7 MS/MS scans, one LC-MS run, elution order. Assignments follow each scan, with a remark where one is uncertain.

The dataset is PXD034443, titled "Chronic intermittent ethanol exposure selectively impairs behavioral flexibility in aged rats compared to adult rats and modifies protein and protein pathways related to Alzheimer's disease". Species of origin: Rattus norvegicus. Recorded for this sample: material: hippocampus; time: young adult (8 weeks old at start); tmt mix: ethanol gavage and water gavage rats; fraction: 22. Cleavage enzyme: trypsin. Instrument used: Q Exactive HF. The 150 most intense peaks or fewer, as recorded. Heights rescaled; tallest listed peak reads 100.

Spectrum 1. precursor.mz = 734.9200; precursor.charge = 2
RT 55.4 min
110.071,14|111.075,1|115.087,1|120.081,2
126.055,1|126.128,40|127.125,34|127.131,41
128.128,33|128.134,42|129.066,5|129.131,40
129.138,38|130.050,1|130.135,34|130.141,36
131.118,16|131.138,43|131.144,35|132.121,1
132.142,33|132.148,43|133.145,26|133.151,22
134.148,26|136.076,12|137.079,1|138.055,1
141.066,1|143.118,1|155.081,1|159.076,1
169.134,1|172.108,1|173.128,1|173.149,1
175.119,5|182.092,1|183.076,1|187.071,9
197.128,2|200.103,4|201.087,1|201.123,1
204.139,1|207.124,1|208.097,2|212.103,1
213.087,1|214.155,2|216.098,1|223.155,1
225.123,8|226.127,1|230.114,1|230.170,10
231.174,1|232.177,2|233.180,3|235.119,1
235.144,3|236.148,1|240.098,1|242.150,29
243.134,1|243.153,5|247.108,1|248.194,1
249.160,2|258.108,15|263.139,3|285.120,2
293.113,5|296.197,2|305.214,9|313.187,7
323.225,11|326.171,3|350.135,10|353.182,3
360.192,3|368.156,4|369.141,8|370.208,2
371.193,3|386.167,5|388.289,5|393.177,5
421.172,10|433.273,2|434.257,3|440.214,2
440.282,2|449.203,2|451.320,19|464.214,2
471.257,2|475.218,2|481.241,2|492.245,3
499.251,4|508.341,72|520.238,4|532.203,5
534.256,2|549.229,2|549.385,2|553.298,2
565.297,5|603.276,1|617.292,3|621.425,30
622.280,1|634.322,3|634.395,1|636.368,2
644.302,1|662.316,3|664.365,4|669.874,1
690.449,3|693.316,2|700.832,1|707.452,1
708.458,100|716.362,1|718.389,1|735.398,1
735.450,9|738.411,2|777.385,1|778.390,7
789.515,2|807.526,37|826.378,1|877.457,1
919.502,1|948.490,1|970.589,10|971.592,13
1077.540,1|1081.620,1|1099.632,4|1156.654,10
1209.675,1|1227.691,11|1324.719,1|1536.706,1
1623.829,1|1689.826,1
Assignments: 126.128 reporter ion, 127.125 reporter ion, 127.131 reporter ion, 128.128 reporter ion, 128.134 reporter ion, 129.066 int. AG, 129.131 reporter ion, 129.138 reporter ion, 130.135 reporter ion, 130.141 reporter ion, 131.138 reporter ion, 131.144 reporter ion, 132.142 reporter ion, 132.148 reporter ion, 133.145 reporter ion, 133.151 reporter ion, 134.148 reporter ion, 136.076 imm(Y), 137.079 imm(Y) isotope, 159.076 int. GE-CO, 172.108 int. QA-CO, 173.128 int. SL-CO, 187.071 int. GE, 200.103 int. QA, 201.123 int. SL, 214.155 a2, 225.123 b2-NH3, 226.127 b2-NH3 isotope, 235.144 int. YV-CO, 236.148 int. YV-CO isotope, 240.098 int. AGE-H2O, 242.150 b2, 243.153 b2 isotope, 258.108 int. AGE, 263.139 int. YV, 293.113 int. EY, 305.214 tag ion, 313.187 b3, 350.135 int. GEY, 353.182 b4-NH3, 370.208 b4, 386.167 int. QAGE, 421.172 int. AGEY, 449.203 int. GEYV, 451.320 y1, 471.257 a5, 481.241 b5-H2O, 499.251 b5, 508.341 y2, 621.425 y3, 634.322 a6, 644.302 b6-H2O, 662.316 b6, 690.449 y4-H2O, 708.458 y4, 789.515 y5-H2O, 807.526 y5, 970.589 y6, 1081.620 y7-H2O, 1099.632 y7, 1156.654 y8, 1209.675 y9-H2O, 1227.691 y9
Best hit: LQAGEYVSLGK(tmtpro)
Certainty: 99%
Precursor mass error: -0.2 ppm
Bonds covered: 9 of 10

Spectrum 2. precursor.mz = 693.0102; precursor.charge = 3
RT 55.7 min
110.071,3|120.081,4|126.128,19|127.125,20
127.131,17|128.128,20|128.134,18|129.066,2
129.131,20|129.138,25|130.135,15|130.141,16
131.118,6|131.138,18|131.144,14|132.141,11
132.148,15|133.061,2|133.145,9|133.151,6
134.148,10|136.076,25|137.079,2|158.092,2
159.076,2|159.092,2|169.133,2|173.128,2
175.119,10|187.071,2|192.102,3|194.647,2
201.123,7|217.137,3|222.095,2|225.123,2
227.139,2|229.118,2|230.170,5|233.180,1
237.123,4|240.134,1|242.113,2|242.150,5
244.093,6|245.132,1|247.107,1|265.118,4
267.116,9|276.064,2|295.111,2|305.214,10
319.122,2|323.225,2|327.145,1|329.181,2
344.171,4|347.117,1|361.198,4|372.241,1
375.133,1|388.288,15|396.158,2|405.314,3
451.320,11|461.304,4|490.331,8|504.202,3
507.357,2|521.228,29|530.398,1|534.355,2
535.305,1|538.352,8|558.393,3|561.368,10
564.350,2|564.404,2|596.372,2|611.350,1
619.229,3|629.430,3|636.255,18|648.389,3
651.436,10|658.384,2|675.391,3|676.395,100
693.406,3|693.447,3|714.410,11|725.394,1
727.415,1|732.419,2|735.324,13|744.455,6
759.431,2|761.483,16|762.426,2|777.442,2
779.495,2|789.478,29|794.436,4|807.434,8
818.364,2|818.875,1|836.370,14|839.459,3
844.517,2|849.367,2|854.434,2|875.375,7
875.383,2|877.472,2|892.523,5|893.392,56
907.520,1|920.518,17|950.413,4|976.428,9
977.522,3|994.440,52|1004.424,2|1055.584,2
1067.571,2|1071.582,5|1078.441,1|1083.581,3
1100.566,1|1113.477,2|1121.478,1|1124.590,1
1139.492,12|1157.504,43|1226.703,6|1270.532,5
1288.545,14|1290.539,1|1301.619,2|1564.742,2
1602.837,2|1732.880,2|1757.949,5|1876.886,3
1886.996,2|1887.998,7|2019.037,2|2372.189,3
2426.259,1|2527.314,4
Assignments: 126.128 reporter ion, 127.125 reporter ion, 127.131 reporter ion, 128.128 reporter ion, 128.134 reporter ion, 129.066 int. GA, 129.131 reporter ion, 129.138 reporter ion, 130.135 reporter ion, 130.141 reporter ion, 131.138 reporter ion, 131.144 reporter ion, 132.141 reporter ion, 132.148 reporter ion, 133.145 reporter ion, 133.151 reporter ion, 134.148 reporter ion, 136.076 imm(Y), 137.079 imm(Y) isotope, 158.092 y1-NH3, 159.076 int. TG, 159.092 imm(W), 173.128 int. TV-CO, 175.119 y1, 187.071 int. AD, 201.123 int. TV, 217.137 int. IM-CO, 229.118 int. DI, 237.123 int. YT-CO, 244.093 int. GAD, 245.132 int. IM, 247.107 int. YT-H2O, 265.118 int. YT, 267.116 int. MY-CO, 276.064 int. DC(cam), 295.111 int. MY, 305.214 tag ion, 319.122 int. C(cam)W-CO, 344.171 y2-NH3, 347.117 int. C(cam)W, 361.198 y2, 375.133 int. VDC(cam), 396.158 int. MYT, 405.314 a1, 490.331 b2, 504.202 y3-NH3, 521.228 y3, 561.368 b3, 619.229 y4-NH3, 636.255 y4, 658.384 b4-H2O, 676.395 b4, 735.324 y5, 761.483 a5, 789.478 b5, 818.364 y6-H2O, 836.370 y6, 875.383 y7-H2O, 892.523 a6, 893.392 y7, 920.518 b6, 976.428 y8-H2O, 994.440 y8, 1055.584 a7, 1083.581 b7, 1139.492 y9-H2O, 1157.504 y9, 1270.532 y10-H2O, 1288.545 y10
Best hit: K(tmtpro)GADIMYTGTVDC(cam)WR
Certainty: 98%
Precursor mass error: -0.3 ppm
Bonds covered: 13 of 14
Taxon: Rattus norvegicus

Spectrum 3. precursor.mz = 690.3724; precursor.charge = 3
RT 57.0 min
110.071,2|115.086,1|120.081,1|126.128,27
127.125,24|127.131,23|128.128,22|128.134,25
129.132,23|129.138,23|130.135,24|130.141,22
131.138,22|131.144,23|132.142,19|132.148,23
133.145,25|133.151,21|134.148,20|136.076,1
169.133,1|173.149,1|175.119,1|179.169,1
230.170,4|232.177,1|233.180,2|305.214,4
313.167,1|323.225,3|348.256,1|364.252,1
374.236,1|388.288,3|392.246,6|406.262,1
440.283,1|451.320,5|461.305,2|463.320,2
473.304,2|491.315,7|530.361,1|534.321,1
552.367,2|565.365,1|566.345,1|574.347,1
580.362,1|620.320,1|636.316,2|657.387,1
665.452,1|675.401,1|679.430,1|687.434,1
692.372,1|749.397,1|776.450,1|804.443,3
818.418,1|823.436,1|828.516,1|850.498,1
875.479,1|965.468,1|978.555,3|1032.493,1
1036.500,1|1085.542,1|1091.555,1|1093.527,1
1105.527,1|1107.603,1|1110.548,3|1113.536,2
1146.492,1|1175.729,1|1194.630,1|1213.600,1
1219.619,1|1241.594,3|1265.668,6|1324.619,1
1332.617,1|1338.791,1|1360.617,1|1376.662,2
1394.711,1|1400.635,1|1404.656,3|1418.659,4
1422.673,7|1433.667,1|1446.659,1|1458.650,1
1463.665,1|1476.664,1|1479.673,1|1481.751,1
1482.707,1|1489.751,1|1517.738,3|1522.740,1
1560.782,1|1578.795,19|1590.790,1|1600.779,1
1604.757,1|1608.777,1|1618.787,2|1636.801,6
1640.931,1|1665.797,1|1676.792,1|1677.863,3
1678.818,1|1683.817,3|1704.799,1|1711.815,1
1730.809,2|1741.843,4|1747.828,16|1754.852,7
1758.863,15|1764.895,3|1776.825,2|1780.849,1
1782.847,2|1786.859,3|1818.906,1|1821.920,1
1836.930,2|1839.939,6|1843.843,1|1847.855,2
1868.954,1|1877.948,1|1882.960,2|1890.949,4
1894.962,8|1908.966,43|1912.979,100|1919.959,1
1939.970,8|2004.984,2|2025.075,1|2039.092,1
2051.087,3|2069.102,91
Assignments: 126.128 reporter ion, 127.125 reporter ion, 127.131 reporter ion, 128.128 reporter ion, 128.134 reporter ion, 129.132 reporter ion, 129.138 reporter ion, 130.135 reporter ion, 130.141 reporter ion, 131.138 reporter ion, 131.144 reporter ion, 132.142 reporter ion, 132.148 reporter ion, 133.145 reporter ion, 133.151 reporter ion, 134.148 reporter ion, 136.076 imm(Y), 305.214 tag ion, 364.252 a1, 392.246 b1, 451.320 y1, 463.320 a2, 473.304 b2-H2O, 491.315 b2, 552.367 y2, 657.387 b4-H2O, 665.452 y3, 675.401 b4, 776.450 a5, 804.443 b5, 828.516 y4, 875.479 b6, 1085.542 a8, 1107.603 y6, 1113.536 b8, 1194.630 y7, 1213.600 a9, 1241.594 b9, 1265.668 y8, 1376.662 a10, 1394.711 y9, 1404.656 b10, 1481.751 y10, 1489.751 a11, 1517.738 b11, 1560.782 y11-H2O, 1578.795 y11, 1590.790 a12, 1600.779 b12-H2O, 1618.787 b12, 1677.863 y12, 2069.102 parent
Best hit: (tmtpro)-SVPSEASEQYLTK(tmtpro), carrying a sodium ion in place of a proton (+21.982 Da) at an undetermined site
Certainty: 90%

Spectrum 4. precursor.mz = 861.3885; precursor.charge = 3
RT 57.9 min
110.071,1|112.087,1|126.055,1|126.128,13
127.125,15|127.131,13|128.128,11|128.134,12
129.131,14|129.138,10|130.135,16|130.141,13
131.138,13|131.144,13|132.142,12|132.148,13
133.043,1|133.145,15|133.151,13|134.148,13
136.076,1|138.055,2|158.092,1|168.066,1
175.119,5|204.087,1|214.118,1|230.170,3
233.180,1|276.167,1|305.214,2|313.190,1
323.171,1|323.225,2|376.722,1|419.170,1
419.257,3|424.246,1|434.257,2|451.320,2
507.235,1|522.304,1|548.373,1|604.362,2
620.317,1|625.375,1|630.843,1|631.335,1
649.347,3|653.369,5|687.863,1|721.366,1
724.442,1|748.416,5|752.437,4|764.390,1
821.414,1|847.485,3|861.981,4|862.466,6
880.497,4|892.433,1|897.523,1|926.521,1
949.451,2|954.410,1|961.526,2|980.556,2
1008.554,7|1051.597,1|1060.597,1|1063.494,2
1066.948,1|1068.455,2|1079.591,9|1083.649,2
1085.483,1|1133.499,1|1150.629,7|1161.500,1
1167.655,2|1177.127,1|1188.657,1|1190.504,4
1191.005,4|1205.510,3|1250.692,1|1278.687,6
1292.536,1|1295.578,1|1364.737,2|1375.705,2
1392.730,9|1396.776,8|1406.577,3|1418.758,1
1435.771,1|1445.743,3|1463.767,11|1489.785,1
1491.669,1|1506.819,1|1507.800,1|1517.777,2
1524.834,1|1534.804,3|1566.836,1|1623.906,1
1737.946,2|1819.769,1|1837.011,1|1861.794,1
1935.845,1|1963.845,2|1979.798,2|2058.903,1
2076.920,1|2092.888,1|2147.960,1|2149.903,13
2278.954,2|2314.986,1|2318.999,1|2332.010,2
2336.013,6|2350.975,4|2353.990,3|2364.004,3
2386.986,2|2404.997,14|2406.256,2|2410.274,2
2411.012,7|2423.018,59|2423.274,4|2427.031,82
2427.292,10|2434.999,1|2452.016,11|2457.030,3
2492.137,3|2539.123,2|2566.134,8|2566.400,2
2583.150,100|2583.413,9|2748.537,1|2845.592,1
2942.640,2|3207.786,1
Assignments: none made
Best hit: unassigned

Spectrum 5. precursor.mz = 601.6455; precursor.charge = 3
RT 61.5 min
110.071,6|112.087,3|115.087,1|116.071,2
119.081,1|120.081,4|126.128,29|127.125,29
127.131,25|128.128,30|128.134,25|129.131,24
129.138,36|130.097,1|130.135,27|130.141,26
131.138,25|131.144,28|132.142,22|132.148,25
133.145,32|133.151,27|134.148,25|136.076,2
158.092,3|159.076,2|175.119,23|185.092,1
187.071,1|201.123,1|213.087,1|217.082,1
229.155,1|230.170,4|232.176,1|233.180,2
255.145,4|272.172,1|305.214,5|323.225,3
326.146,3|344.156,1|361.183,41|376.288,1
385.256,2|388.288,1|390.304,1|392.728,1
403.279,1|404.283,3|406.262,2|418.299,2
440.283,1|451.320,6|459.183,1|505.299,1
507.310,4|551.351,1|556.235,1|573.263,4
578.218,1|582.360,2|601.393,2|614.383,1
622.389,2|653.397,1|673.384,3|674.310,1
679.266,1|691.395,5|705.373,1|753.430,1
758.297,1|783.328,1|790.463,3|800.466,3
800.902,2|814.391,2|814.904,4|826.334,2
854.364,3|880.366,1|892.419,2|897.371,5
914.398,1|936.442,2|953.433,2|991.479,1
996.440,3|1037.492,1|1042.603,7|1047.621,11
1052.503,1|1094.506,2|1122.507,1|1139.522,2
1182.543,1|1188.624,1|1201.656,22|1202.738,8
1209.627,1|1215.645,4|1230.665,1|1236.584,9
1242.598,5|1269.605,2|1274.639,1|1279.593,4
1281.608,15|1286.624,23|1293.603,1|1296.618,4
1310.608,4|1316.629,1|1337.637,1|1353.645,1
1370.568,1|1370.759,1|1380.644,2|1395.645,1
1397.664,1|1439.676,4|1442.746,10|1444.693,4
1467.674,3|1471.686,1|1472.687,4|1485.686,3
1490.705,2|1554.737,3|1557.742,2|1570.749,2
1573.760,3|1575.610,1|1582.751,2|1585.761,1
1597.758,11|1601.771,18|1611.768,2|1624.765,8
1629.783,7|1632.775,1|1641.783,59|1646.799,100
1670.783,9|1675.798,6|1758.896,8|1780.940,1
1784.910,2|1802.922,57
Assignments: none made
Best hit: no reliable match

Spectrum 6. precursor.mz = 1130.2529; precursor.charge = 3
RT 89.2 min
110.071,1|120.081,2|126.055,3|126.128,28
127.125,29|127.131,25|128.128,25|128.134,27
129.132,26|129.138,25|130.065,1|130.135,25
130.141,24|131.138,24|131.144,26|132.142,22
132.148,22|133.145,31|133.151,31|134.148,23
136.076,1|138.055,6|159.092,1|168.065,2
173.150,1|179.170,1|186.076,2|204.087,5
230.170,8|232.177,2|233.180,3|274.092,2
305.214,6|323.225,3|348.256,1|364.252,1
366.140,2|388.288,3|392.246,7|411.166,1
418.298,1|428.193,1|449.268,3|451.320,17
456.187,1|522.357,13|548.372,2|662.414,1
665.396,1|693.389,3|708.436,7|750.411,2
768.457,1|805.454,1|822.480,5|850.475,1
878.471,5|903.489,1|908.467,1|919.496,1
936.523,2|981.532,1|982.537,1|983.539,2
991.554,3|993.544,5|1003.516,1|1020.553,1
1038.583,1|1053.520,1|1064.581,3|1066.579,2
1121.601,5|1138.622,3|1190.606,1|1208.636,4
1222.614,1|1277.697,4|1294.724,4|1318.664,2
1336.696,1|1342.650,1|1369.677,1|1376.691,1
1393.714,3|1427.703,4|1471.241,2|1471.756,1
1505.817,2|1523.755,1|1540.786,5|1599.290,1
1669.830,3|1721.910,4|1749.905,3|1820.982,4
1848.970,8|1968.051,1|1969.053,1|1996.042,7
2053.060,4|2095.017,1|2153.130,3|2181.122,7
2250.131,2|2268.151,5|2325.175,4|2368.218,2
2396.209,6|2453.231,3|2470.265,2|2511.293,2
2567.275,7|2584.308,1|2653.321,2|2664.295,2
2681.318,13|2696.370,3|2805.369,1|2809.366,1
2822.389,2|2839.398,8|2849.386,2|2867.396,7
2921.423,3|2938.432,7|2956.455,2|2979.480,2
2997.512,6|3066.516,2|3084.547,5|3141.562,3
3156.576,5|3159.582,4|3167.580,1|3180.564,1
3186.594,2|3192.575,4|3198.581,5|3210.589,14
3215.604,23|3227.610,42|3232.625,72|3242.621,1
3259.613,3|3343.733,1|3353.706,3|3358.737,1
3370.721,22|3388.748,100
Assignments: 120.081 imm(F), 126.128 reporter ion, 127.125 reporter ion, 127.131 reporter ion, 128.128 reporter ion, 128.134 reporter ion, 129.132 reporter ion, 129.138 reporter ion, 130.135 reporter ion, 130.141 reporter ion, 131.138 reporter ion, 131.144 reporter ion, 132.142 reporter ion, 132.148 reporter ion, 133.145 reporter ion, 133.151 reporter ion, 134.148 reporter ion, 159.092 imm(W), 305.214 tag ion, 364.252 a1, 392.246 b1, 449.268 b2, 451.320 y1, 456.187 int. PD(-h2o)NF, 522.357 y2, 665.396 a4, 693.389 b4, 708.436 y3, 750.411 b5, 805.454 y4-NH3, 822.480 y4, 850.475 a6, 878.471 b6, 919.496 y5-NH3, 936.523 y5, 991.554 b7, 993.544 y6, 1064.581 y7, 1121.601 y8, 1138.622 b8, 1208.636 y9, 1277.697 b9-NH3, 1294.724 b9, 1336.696 y10, 1376.691 y11-NH3, 1393.714 y11, 1523.755 y12-NH3, 1540.786 y12, 1721.910 a13, 1749.905 b13, 1820.982 a14, 1848.970 b14, 1968.051 a15, 1969.053 a15 isotope, 1996.042 b15, 2053.060 b16, 2095.017 y17, 2153.130 a17, 2181.122 b17, 2250.131 b18-H2O, 2268.151 b18, 2325.175 b19, 2368.218 a20, 2396.209 b20, 2453.231 b21, 2511.293 y20, 2567.275 b22, 2653.321 a23, 2664.295 b23-NH3, 2681.318 b23, 2696.370 y22, 2839.398 a24, 2849.386 b24-H2O, 2867.396 b24, 2921.423 b25-NH3, 2938.432 b25, 2979.480 y25-H2O, 2997.512 y25, 3388.748 parent
Best hit: (tmtpro)-SGPFGQIFRPD(-h2o)NFVFGQSGAGNNWAK(tmtpro)
Certainty: 85%
Precursor mass error: -0.9 ppm
Bonds covered: 21 of 25

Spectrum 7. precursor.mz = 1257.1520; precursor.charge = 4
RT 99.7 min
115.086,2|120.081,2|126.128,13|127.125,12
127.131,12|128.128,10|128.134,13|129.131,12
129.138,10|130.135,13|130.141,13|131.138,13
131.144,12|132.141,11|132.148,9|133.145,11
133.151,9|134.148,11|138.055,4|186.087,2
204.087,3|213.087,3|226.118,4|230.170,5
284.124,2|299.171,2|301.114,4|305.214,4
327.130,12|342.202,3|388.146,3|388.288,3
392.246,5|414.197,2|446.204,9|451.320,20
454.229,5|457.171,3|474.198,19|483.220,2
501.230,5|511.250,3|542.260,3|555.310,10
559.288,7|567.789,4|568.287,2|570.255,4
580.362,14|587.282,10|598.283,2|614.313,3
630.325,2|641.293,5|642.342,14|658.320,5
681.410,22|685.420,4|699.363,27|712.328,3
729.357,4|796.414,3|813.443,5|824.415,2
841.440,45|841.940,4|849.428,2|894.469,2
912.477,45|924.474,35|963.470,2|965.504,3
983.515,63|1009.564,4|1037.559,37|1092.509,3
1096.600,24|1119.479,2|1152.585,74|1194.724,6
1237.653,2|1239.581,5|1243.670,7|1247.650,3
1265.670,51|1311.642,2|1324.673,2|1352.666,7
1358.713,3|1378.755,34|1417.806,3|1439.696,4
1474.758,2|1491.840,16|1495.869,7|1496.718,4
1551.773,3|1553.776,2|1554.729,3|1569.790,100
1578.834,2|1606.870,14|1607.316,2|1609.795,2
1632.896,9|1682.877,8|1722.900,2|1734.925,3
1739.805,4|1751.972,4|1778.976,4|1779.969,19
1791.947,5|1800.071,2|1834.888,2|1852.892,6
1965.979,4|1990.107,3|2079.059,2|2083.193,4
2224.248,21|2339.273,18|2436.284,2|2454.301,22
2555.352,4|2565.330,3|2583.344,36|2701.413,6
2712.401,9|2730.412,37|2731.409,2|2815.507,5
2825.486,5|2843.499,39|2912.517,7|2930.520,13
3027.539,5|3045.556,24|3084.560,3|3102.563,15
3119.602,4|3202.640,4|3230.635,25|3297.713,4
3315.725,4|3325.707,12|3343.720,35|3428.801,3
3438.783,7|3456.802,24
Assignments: 120.081 imm(F), 126.128 reporter ion, 127.125 reporter ion, 127.131 reporter ion, 128.128 reporter ion, 128.134 reporter ion, 129.131 reporter ion, 129.138 reporter ion, 130.135 reporter ion, 130.141 reporter ion, 131.138 reporter ion, 131.144 reporter ion, 132.141 reporter ion, 132.148 reporter ion, 133.145 reporter ion, 133.151 reporter ion, 134.148 reporter ion, 186.087 int. QG, 213.087 int. PD, 226.118 int. PQ, 299.171 int. GQL, 301.114 int. DQG, 305.214 tag ion, 327.130 int. PDN, 342.202 int. IDI, 388.146 int. SN(deam)GQ, 392.246 b1, 414.197 int. IDQG, 451.320 y1, 454.229 int. PQID, 474.198 int. PDNF, 555.310 b2, 580.362 y2, 587.282 int. PDNFI, 642.342 b3, 658.320 int. PDNFIA, 681.410 y3, 699.363 b4, 796.414 b5, 824.415 y4-NH3, 841.440 y4, 894.469 y5-H2O, 912.477 y5, 924.474 b6, 965.504 y6-H2O, 983.515 y6, 1009.564 a7, 1037.559 b7, 1096.600 y7, 1152.585 b8, 1243.670 y8, 1247.650 b9-H2O, 1265.670 b9, 1378.755 b10, 1491.840 b11, 1569.790 y11, 1606.870 b12, 1607.316 b24-NH3++, 1682.877 y12, 1734.925 b13, 1791.947 b14, 2224.248 b15, 2339.273 b16, 2436.284 b17-H2O, 2454.301 b17, 2555.352 a18, 2565.330 b18-H2O, 2583.344 b18, 2712.401 b19-H2O, 2730.412 b19, 2731.409 b19 isotope, 2815.507 a20, 2825.486 b20-H2O, 2843.499 b20, 2912.517 b21-H2O, 2930.520 b21, 3027.539 b22-H2O, 3045.556 b22, 3084.560 b23-H2O, 3102.563 b23, 3202.640 a24, 3230.635 b24, 3315.725 a25, 3325.707 b25-H2O, 3343.720 b25, 3428.801 a26, 3438.783 b26-H2O, 3456.802 b26
Best hit: (tmtpro)-SYSGPQIDILIDQGK(tmtpro)DDEFLSN(deam)GQLLPDNFIAAC(cam)TEK(tmtpro)
Certainty: 85%
Precursor mass error: +0.0 ppm
Bonds covered: 34 of 36
Taxon: Rattus norvegicus